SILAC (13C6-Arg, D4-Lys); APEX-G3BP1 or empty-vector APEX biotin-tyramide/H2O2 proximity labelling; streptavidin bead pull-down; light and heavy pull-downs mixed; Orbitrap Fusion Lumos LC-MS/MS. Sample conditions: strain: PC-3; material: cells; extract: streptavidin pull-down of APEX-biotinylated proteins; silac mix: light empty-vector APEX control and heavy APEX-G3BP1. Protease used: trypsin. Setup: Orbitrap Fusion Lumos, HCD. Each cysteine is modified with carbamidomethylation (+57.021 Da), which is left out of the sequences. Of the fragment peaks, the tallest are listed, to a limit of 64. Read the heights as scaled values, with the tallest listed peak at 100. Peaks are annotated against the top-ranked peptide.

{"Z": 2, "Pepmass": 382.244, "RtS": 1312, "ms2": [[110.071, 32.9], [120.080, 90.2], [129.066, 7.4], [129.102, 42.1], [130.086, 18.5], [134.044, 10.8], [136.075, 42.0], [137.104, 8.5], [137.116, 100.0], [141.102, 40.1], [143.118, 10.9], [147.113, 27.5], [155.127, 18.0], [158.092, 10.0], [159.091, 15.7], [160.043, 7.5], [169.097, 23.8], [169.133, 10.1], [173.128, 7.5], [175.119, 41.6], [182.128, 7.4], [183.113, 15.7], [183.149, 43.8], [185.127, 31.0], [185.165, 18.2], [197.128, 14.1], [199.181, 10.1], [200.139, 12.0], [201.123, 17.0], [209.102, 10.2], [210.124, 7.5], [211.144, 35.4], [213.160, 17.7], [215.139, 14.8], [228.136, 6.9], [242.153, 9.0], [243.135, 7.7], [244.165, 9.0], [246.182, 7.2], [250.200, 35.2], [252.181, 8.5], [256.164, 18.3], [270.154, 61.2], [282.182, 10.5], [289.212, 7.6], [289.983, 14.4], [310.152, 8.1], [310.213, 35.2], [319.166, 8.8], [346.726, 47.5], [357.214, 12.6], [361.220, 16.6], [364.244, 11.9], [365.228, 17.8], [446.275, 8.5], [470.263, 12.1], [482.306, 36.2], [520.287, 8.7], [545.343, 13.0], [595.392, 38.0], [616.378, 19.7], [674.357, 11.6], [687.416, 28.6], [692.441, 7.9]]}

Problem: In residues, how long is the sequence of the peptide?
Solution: Peptide length = 7 residues.

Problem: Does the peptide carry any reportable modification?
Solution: Yes. On the peptide: a heavy SILAC label on K6.

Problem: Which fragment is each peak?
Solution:
mz,ion
134.044,y1+
141.102,a2+
169.097,b2+
270.154,y2+
282.182,b3+
310.213,int. PLV
346.726,y6++
365.228,y3-H2O+
482.306,y4+
595.392,y5+
692.441,y6+

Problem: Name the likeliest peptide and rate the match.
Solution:
1) APLVLK[Label:13C(6)15N(2)]D (confidence 98%)

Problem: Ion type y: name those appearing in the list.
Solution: y1, y2, y4, y5 and y6.

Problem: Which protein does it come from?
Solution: Parkinson disease protein 7 (PARK7, Q99497), residues 183 to 189.

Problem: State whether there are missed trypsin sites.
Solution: The peptide contains none.